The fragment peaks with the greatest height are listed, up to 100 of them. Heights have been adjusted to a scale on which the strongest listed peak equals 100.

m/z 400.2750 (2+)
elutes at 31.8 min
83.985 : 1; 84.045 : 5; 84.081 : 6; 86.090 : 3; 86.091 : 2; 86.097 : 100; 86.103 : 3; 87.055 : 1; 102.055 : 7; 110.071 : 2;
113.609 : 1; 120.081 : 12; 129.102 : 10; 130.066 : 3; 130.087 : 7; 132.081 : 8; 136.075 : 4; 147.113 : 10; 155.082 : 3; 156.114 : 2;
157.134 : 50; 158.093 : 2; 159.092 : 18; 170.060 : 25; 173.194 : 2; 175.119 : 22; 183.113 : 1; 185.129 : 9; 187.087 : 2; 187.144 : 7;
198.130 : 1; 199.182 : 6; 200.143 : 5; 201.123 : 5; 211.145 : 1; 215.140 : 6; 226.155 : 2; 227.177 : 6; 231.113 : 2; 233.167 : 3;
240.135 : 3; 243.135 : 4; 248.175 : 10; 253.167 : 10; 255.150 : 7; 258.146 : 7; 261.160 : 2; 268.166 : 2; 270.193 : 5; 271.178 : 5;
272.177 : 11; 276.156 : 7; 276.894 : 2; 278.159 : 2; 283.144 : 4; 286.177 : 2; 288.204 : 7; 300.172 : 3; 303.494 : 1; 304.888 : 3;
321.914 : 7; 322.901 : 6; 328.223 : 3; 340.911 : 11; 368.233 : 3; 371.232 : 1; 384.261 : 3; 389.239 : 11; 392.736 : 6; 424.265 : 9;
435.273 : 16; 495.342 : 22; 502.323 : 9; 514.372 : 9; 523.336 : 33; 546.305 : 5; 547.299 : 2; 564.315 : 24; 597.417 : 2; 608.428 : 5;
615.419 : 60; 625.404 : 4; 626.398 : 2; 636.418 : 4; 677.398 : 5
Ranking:
1) AITILLR, 70%
Ion assignments:
86.097 → imm(L/I)
157.134 → a2
158.093 → y1-NH3
175.119 → y1
185.129 → b2
268.166 → b3-H2O
270.193 → y2-H2O
271.178 → y2-NH3
286.177 → b3
288.204 → y2
328.223 → int. ITI
384.261 → y3-NH3
514.372 → y4
615.419 → y5

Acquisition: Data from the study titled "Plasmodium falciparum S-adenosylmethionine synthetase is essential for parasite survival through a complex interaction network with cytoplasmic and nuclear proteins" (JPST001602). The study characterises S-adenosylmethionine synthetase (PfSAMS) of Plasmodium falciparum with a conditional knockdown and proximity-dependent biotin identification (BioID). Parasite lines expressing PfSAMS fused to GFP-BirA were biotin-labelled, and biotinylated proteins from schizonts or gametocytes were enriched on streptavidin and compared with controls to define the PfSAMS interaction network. Protease: trypsin. Spectra were acquired by HCD fragmentation.